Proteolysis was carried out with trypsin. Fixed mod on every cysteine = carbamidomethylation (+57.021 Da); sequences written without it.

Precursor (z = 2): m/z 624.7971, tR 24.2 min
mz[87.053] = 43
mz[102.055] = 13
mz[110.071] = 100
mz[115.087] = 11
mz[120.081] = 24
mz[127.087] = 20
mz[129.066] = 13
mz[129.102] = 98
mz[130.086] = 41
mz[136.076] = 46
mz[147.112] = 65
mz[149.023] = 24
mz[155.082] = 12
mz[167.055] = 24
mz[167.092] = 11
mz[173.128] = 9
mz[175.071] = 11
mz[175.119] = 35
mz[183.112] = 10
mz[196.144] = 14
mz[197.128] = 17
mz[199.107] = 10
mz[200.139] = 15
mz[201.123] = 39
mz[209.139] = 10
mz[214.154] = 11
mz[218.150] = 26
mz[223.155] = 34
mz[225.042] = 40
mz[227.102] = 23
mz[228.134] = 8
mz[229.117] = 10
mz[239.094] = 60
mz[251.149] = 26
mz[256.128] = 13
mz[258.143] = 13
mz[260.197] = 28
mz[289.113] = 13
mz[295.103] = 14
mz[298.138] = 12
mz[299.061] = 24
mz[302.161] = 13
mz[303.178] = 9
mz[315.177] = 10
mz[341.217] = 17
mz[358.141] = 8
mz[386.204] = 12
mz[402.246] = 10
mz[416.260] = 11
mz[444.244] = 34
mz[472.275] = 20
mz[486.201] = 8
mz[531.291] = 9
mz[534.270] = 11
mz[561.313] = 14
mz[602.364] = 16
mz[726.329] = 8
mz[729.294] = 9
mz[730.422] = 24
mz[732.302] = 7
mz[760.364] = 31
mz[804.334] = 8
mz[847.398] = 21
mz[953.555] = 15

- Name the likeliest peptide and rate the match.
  {"SSNLSPEMQQK": "near certain, 99%"}

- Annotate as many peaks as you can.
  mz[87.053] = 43 n/a
mz[102.055] = 13 imm. E
mz[110.071] = 100 n/a
mz[115.087] = 11 n/a
mz[120.081] = 24 n/a
mz[127.087] = 20 n/a
mz[129.066] = 13 n/a
mz[129.102] = 98 y_1-H2O
mz[130.086] = 41 y_1-NH3
mz[136.076] = 46 n/a
mz[147.112] = 65 y_1
mz[149.023] = 24 n/a
mz[155.082] = 12 n/a
mz[167.055] = 24 n/a
mz[167.092] = 11 n/a
mz[173.128] = 9 n/a
mz[175.071] = 11 b_2
mz[175.119] = 35 n/a
mz[183.112] = 10 n/a
mz[196.144] = 14 n/a
mz[197.128] = 17 n/a
mz[199.107] = 10 n/a
mz[200.139] = 15 n/a
mz[201.123] = 39 n/a
mz[209.139] = 10 n/a
mz[214.154] = 11 n/a
mz[218.150] = 26 n/a
mz[223.155] = 34 n/a
mz[225.042] = 40 n/a
mz[227.102] = 23 n/a
mz[228.134] = 8 n/a
mz[229.117] = 10 n/a
mz[239.094] = 60 n/a
mz[251.149] = 26 n/a
mz[256.128] = 13 n/a
mz[258.143] = 13 y_2-NH3
mz[260.197] = 28 n/a
mz[289.113] = 13 b_3
mz[295.103] = 14 n/a
mz[298.138] = 12 n/a
mz[299.061] = 24 n/a
mz[302.161] = 13 n/a
mz[303.178] = 9 n/a
mz[315.177] = 10 n/a
mz[341.217] = 17 n/a
mz[358.141] = 8 n/a
mz[386.204] = 12 y_3-NH3
mz[402.246] = 10 n/a
mz[416.260] = 11 n/a
mz[444.244] = 34 n/a
mz[472.275] = 20 n/a
mz[486.201] = 8 n/a
mz[531.291] = 9 n/a
mz[534.270] = 11 y_4
mz[561.313] = 14 n/a
mz[602.364] = 16 n/a
mz[726.329] = 8 n/a
mz[729.294] = 9 n/a
mz[730.422] = 24 n/a
mz[732.302] = 7 n/a
mz[760.364] = 31 y_6
mz[804.334] = 8 n/a
mz[847.398] = 21 y_7
mz[953.555] = 15 n/a

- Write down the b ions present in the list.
  b2 and b3.

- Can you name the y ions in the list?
  y1, y4, y6 and y7.

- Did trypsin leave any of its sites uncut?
  Zero missed sites.

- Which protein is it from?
  Tegumental antigen (SmTAL10, G4VRC7), residues 93 to 103.